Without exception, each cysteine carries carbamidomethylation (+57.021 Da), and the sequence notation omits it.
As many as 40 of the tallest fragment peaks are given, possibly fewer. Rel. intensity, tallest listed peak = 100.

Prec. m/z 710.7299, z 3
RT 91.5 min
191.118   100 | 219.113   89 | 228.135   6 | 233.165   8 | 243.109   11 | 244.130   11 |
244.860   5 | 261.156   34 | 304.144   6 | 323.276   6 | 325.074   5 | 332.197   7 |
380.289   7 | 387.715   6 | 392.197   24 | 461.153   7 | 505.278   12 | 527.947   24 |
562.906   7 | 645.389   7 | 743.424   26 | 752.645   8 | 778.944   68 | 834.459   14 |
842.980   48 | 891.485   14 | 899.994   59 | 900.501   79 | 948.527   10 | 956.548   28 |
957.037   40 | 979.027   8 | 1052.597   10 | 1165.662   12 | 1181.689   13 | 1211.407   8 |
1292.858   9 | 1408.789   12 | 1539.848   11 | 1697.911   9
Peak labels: 261.156 y2 +NK; 392.197 y3 +M; 505.278 y4 +L; 743.424 y12(2+); 778.944 y13(2+) +A; 842.980 y14(2+) +Q; 899.994 y15(2+) +N; 956.548 y16(2+) +L; 219.113 b2 +AF; 332.197 b3 +L; 244.130 y2-NH3; 1539.848 y13-NH3; 834.459 y14-NH3(2+); 891.485 y15-NH3(2+); 191.118 a2; 228.135 int. LN; 243.109 int. NQ; 900.501 y15(2+) 13C
Leading candidate: AFLNQAQIEVRLLELMNK
Match confidence: 0.90
Next best: none in contention
Modified residues: none
Formula: C95H160N26O27S
Backbone bonds with an ion: 8 of 17
Organism: Homo sapiens
Order not fixed by the main ion series: A1-F2, Q7-E14, N17-K18

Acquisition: Source organism: Homo sapiens. Sample conditions: strain: U2OS; extract: His10-SUMO-2 conjugate purification (denaturing). Proteins were digested with trypsin. Peptides were fragmented with HCD.